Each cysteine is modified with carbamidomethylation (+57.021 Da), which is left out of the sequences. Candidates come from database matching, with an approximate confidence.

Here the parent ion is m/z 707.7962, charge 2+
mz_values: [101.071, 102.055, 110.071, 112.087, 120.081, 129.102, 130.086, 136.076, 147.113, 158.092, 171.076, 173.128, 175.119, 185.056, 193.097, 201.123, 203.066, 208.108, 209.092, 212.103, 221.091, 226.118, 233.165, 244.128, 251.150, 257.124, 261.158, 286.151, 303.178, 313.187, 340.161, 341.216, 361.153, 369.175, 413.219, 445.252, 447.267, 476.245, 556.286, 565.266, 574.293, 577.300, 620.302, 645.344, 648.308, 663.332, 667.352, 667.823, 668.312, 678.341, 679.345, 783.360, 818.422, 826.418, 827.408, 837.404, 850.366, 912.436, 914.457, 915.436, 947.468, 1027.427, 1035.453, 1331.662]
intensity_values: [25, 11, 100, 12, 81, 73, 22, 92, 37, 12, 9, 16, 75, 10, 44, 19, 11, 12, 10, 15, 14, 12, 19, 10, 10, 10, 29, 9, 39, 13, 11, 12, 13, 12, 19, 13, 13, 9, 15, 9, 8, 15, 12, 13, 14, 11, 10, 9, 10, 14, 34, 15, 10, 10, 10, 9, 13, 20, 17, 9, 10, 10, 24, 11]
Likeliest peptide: SDLGQSDM[Oxidation]FDQR
Confidence: 90%
Also possible: n/a
Elemental formula: C56H87N17O24S; Calculated monoisotopic mass: 1413.5831 Da; Error: -3.7 ppm; Explained intensity: 26%; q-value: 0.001; Protein: Eukaryotic peptide chain release factor subunit 1 (G4LVG1)
Labelled peaks:
immonium Q	101.071
immonium R-17	112.087
immonium F	120.081
y1-17	158.092
y1	175.119
b2-18	185.056
b2	203.066
y2-17	286.151
y2	303.178
y4	565.266
y5-64	648.308
y7-64	850.366
y9-64	1035.453

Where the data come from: Taxonomy: Schistosoma mansoni. Recorded for this sample: material: male head; time: adult, 45 days after mouse infection; sex: male. Cleaved with trypsin.